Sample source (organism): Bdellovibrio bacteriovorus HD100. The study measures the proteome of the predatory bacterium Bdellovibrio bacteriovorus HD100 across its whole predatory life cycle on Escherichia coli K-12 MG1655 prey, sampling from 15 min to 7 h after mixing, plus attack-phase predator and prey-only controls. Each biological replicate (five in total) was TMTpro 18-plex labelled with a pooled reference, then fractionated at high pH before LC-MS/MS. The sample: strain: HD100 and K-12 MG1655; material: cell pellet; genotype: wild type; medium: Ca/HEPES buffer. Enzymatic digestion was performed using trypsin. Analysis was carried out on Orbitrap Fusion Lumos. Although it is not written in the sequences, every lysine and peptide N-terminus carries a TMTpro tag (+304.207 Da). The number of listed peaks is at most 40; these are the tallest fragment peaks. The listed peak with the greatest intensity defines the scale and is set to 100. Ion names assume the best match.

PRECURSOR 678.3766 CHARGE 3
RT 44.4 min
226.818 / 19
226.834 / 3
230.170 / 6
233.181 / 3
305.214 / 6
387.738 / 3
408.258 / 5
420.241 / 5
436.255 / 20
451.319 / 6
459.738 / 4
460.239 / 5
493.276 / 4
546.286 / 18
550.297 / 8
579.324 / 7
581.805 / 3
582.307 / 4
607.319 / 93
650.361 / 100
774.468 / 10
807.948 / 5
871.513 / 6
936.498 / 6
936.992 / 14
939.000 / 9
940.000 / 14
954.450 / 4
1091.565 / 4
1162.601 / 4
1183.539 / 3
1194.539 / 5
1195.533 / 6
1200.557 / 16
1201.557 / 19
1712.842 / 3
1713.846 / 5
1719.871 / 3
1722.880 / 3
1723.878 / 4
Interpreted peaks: 451.319: y1 | 774.468: y4 | 387.738: y4^2+ | 871.513: y5 | 420.241: b1 | 1091.565: b7 | 546.286: b7^2+ | 1162.601: b8 | 581.805: b8^2+ | 305.214: cleaved tag | 582.307: b8^2+ M+1
Top hit: DEGLRTDAPPPEK
Chance of being right: 0.90
Modifications: only the fixed ones | Chemical formula: C76[13C]14H147N19[15N]4O29 | Calculated mass: 2032.1086 Da | Precursor error: -0.3 ppm | Share of listed intensity explained: 15% | Cleavages seen: 5 of 12 | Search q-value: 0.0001 | From protein: Schlafen group 3-like DNA/RNA helicase domain-containing protein (Bd2676, Q6MJU2) | Residues: 318-330 | Measured neutral mass: 2032.108 Da